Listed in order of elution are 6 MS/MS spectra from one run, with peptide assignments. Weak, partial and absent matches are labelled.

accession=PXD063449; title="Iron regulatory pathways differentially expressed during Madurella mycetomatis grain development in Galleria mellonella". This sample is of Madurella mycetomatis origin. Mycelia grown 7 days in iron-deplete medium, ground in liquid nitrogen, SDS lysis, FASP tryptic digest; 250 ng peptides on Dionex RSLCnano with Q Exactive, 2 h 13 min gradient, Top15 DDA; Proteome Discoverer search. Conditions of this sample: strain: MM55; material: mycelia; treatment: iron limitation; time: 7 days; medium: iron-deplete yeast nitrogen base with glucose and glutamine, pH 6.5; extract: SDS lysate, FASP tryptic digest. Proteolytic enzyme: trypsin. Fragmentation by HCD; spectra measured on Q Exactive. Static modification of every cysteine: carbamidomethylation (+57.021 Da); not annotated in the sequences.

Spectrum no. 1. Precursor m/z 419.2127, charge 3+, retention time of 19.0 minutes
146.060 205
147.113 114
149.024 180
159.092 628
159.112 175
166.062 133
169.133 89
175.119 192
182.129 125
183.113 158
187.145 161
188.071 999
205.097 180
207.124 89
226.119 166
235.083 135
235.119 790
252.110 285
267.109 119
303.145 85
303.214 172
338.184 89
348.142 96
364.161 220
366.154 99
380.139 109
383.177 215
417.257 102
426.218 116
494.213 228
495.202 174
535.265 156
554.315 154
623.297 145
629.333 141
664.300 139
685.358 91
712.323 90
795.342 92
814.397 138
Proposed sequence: no peptide assigned

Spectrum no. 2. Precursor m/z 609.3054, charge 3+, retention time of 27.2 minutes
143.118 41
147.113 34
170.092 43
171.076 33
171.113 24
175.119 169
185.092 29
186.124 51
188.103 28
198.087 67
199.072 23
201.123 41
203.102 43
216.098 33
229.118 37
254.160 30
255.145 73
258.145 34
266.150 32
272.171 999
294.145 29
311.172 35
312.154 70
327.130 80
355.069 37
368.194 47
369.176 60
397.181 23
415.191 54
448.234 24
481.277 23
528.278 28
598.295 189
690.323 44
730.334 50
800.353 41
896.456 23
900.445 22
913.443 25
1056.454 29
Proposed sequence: QSLGLGGGKDLSDPNDPR
Match confidence: 0.90
Chemical formula: C75H124N24O29 | Precursor mass error: -1.2 ppm | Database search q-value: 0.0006 | Protein: Rho GDP-dissociation inhibitor (MMYC01_201583, A0A175WCD7) | Residues: 43-60
Fragment annotation: 143.118 -> internal LG-28, 171.113 -> internal LG, 175.119 -> y1, 186.124 -> internal GK, 188.103 -> a2, 198.087 -> b2-18, 199.072 -> b2-17, 201.123 -> internal SL, 216.098 -> b2, 229.118 -> internal DL, 254.160 -> y2-18, 255.145 -> y2-17, 258.145 -> internal SLG, 272.171 -> y2, 311.172 -> b3-18, 312.154 -> b3-17, 327.130 -> internal DPN, 368.194 -> b4-18, 369.176 -> b4-17, 448.234 -> b10-18^2, 481.277 -> b5-18, 598.295 -> y5, 800.353 -> y7, 896.456 -> b10-17, 913.443 -> y8

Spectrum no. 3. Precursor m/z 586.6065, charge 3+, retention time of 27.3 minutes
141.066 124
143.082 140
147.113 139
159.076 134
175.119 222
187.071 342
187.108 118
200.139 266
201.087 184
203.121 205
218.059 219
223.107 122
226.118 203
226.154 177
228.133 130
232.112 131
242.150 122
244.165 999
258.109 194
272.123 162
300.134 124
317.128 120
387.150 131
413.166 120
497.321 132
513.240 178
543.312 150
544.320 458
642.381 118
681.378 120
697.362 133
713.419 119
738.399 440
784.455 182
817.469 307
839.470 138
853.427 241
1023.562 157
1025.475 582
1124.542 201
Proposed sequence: VSMVGCVGDDGHGAQLR
Match confidence: 0.99
Chemical formula: C70H116N24O25S2 | Precursor mass error: -0.5 ppm | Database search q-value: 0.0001 | Protein: Ribokinase (MMYC01_202216, A0A175WCX4) | Residues: 100-116
Fragment annotation: 175.119 -> y1, 187.108 -> b2, 272.123 -> internal VGD, 300.134 -> b3-18, 317.128 -> internal VGC, 387.150 -> internal VGDD, 513.240 -> y10^2, 544.320 -> y5, 681.378 -> y6, 738.399 -> y7, 853.427 -> y8, 1025.475 -> y10, 1124.542 -> y11

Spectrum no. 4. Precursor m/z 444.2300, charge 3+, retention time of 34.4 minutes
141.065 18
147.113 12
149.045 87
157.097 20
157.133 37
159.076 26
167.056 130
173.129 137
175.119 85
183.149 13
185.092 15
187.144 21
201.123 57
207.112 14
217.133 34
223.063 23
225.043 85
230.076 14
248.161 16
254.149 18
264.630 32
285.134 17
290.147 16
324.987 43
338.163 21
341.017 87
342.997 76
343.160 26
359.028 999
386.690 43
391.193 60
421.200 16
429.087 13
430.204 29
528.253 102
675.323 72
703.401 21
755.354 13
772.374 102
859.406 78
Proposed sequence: GTLSISPFHTDR
Match confidence: 0.99
Chemical formula: C58H91N17O19 | Precursor mass error: +0.3 ppm | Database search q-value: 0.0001 | Protein: 26S proteasome regulatory subunit RPN1 (MMYC01_205928, A0A175W377) | Residues: 770-781
Fragment annotation: 141.065 -> b2-18, 159.076 -> b2, 175.119 -> y1, 254.149 -> b3-18, 264.630 -> y4^2, 290.147 -> y2, 338.163 -> y5^2, 386.690 -> y6^2, 391.193 -> y3, 421.200 -> y7-18^2, 430.204 -> y7^2, 528.253 -> y4, 675.323 -> y5, 755.354 -> y6-17, 772.374 -> y6, 859.406 -> y7

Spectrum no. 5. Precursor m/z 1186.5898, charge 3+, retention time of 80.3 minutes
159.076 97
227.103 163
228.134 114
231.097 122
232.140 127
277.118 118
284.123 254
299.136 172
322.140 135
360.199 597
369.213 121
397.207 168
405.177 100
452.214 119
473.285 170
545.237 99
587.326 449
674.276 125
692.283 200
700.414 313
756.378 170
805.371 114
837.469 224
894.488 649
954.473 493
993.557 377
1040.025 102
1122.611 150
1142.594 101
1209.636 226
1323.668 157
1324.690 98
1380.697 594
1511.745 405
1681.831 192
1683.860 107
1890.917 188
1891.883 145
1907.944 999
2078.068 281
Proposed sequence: SATGYTELEASSLAVGLPEGLMGNSEVGHLNIGAGR
Match confidence: 0.90
Chemical formula: C151H245N43O54S | Precursor mass error: +0.2 ppm | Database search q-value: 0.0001 | Protein: 2,3-bisphosphoglycerate-independent phosphoglycerate mutase (MMYC01_206046, A0A175VZ47) | Residues: 43-78
Fragment annotation: 159.076 -> b2, 227.103 -> internal PE, 228.134 -> internal LN, 231.097 -> internal TE, 232.140 -> y2, 284.123 -> internal PEG, 299.136 -> b4-18, 322.140 -> internal TGY, 360.199 -> y4, 397.207 -> internal GLPE, 473.285 -> y5, 587.326 -> y6, 692.283 -> b7-18, 700.414 -> y7, 756.378 -> y15^2, 805.371 -> b8-18, 837.469 -> y8, 894.488 -> y9, 954.473 -> y19^2, 993.557 -> y10, 1122.611 -> y11, 1209.636 -> y12, 1323.668 -> y13, 1380.697 -> y14, 1511.745 -> y15, 1681.831 -> y17, 1890.917 -> y19-17, 1907.944 -> y19, 2078.068 -> y21

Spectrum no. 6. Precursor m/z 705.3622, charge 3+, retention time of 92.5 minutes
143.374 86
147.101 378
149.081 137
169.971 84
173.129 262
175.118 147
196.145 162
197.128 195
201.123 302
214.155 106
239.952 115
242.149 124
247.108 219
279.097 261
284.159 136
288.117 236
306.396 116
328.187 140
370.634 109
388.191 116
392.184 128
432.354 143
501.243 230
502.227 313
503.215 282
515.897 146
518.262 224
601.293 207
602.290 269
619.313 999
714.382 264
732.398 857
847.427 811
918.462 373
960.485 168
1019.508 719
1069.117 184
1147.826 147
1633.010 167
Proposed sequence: QLYDVLYTVTADITNTGAR
Match confidence: 0.90
Chemical formula: C93H148N24O32 | Precursor mass error: -2.1 ppm | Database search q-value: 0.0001 | Protein: Beta-glucosidase cel3A (MMYC01_203189, A0A175WCP3) | Residues: 771-789
Fragment annotation: 173.129 -> internal TV-28, 175.118 -> y1, 201.123 -> internal TV, 214.155 -> a2, 242.149 -> b2, 279.097 -> internal YD, 288.117 -> internal TAD, 328.187 -> internal DVL, 388.191 -> b3-17, 392.184 -> internal LYD, 501.243 -> y5-17, 502.227 -> b4-18, 503.215 -> b4-17, 518.262 -> y5, 601.293 -> b5-18, 602.290 -> b5-17, 619.313 -> b5, 714.382 -> b6-18, 732.398 -> b6, 847.427 -> y8, 918.462 -> y9, 1019.508 -> y10